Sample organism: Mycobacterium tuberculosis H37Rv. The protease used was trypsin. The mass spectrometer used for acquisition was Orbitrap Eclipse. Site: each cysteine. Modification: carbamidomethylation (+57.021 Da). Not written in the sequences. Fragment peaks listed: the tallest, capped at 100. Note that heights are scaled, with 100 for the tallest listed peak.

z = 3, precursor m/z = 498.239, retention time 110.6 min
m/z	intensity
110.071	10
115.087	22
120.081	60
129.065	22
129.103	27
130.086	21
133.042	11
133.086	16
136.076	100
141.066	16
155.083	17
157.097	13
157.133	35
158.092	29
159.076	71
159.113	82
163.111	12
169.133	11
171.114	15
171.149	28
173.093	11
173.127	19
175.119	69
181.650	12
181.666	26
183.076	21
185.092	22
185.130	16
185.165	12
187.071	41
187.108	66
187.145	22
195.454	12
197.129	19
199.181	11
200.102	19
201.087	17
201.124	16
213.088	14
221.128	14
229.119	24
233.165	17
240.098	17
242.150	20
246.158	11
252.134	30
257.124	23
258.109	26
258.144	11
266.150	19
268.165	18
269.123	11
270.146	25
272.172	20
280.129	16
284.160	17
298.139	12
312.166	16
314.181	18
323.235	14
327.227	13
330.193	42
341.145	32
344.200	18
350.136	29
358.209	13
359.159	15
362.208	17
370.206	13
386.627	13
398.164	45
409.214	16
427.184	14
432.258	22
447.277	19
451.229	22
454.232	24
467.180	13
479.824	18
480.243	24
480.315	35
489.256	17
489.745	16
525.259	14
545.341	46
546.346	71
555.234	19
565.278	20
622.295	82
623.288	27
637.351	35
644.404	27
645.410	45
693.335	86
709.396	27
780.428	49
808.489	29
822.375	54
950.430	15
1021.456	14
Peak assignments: 120.081 imm F, 158.092 y1-NH3, 159.076 a2, 175.119 y1, 187.071 b2, 240.098 b3-H2O, 258.109 b3, 341.145 b4-H2O, 359.159 b4, 451.229 y3, 454.232 b5-H2O, 525.259 b6-H2O, 565.278 y4, 622.295 y5, 693.335 y6, 822.375 y7, 950.430 y8, 1021.456 y9
What it could be: {"DAATLAQEAGNFER": "secure, 99%"}
Modified residues: none | Chemical formula: C62H97N19O24 | Monoisotopic mass: 1491.6954 Da | Bonds covered: 11 of 13 | Protein match: ESAT-6-like protein EsxB (esxB, P9WNK5) | Protein positions: 7-20 | Residues whose order the peaks leave open: D1-A2, F12-E13